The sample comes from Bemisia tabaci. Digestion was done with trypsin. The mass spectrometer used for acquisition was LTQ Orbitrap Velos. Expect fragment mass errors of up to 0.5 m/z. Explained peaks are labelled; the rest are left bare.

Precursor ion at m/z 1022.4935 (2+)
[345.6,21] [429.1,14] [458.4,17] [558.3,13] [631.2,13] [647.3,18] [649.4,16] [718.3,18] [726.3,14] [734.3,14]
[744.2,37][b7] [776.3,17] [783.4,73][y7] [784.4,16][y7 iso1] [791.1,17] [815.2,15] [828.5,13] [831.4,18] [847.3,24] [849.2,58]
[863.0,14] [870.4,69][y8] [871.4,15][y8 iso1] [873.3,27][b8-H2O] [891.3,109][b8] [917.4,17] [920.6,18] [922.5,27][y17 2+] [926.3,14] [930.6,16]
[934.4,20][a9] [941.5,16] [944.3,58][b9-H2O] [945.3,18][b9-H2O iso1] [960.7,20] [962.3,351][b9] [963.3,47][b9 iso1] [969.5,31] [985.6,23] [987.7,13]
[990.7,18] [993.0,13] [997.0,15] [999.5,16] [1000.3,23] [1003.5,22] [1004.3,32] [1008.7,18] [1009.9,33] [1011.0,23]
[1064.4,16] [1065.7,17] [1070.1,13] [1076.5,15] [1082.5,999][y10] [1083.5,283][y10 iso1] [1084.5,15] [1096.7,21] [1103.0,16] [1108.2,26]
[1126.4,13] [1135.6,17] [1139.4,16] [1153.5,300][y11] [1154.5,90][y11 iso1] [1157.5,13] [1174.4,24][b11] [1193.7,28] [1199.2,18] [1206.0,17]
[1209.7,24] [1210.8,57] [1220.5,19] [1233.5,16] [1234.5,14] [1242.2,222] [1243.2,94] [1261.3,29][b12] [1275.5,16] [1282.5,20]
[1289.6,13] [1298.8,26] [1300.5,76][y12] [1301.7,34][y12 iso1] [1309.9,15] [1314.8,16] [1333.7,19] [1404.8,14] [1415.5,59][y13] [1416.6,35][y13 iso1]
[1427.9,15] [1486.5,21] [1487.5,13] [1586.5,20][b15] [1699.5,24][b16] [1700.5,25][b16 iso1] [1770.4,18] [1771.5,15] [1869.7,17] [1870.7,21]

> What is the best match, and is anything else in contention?
1. AEIDEADFAPDSPLDIAVR | very high, 99%

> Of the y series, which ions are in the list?
y7, y8, y10, y11, y12, y13 and y17.